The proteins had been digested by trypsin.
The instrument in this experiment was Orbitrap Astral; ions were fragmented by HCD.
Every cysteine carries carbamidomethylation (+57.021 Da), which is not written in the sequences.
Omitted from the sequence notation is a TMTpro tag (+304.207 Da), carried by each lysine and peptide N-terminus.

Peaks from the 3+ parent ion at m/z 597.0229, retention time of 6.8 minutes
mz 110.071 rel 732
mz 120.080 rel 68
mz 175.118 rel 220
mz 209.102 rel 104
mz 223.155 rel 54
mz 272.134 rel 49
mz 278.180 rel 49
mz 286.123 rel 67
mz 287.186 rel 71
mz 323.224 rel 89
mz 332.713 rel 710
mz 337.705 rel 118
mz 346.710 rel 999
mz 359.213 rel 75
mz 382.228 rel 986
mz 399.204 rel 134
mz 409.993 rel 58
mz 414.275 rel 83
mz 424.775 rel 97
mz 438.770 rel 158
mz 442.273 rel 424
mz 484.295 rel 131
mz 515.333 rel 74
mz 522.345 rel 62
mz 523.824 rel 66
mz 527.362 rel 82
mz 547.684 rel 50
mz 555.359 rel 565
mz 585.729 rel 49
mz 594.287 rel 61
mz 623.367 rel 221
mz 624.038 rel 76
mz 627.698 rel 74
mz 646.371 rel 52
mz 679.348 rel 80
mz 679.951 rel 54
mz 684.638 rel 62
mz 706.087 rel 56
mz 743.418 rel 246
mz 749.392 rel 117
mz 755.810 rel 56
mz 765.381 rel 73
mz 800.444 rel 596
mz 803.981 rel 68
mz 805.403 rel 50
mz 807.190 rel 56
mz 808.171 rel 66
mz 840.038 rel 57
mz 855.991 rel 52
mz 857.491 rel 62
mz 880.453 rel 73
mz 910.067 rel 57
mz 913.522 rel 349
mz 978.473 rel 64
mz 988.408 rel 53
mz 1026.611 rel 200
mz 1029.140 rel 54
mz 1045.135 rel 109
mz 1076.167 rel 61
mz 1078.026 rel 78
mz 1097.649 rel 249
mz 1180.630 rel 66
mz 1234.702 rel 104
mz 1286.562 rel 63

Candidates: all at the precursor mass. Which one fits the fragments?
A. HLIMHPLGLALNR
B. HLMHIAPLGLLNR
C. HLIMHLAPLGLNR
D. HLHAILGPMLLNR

HLHAILGPMLLNR, listed as D. Matching b and y ions: 5 for A, 6 for B, 5 for C and 16 for D.

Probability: 0.99
Ions assigned: {"346.710": "b3++", "382.228": "b4++", "110.071": "immonium H", "800.444": "y7+", "555.359": "b2+", "442.273": "b1+", "913.522": "y8+", "1097.649": "y10+", "743.418": "y6+", "175.118": "y1+", "1026.611": "y9+", "438.770": "b5++", "399.204": "internal LGPM", "337.705": "b3-H2O++", "209.102": "internal HA", "1234.702": "y11+", "414.275": "a1+", "527.362": "a2+", "515.333": "y4+", "286.123": "internal GPM", "523.824": "b7++", "646.371": "y5+", "278.180": "b2++", "272.134": "y2-NH3+"}